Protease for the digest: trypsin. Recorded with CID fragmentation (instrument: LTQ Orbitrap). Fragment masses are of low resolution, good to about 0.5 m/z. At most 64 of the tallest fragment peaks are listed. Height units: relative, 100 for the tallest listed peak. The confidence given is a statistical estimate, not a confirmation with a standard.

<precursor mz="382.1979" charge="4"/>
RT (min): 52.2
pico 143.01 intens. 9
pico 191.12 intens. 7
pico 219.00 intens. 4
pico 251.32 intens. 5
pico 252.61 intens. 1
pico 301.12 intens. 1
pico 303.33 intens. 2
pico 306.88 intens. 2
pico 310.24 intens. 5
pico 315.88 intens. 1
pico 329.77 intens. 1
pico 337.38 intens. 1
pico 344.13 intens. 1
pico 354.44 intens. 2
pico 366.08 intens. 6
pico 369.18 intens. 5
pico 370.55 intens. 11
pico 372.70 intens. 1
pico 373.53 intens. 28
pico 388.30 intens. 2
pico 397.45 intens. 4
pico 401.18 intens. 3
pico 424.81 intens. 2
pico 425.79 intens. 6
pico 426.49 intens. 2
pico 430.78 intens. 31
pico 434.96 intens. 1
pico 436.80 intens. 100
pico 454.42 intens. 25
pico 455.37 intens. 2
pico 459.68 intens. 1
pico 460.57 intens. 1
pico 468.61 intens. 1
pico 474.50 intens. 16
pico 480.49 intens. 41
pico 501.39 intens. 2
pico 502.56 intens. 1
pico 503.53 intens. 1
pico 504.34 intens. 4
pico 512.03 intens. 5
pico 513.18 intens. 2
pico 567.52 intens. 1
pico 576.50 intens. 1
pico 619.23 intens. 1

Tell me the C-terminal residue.
Lysine, K.

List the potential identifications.
SMREDGGYEIIKK
Certainty: 99%

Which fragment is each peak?
a2	191.12
b2	219.00
y4++	251.32
y8+++	303.33
b5++	310.24
y6++	397.45
y7++	425.79
y11-H2O+++	430.78
y11+++	436.80
y8++	454.42
y12-H2O+++	474.50
y12+++	480.49
y9++	512.03

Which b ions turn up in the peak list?
b2 and b5.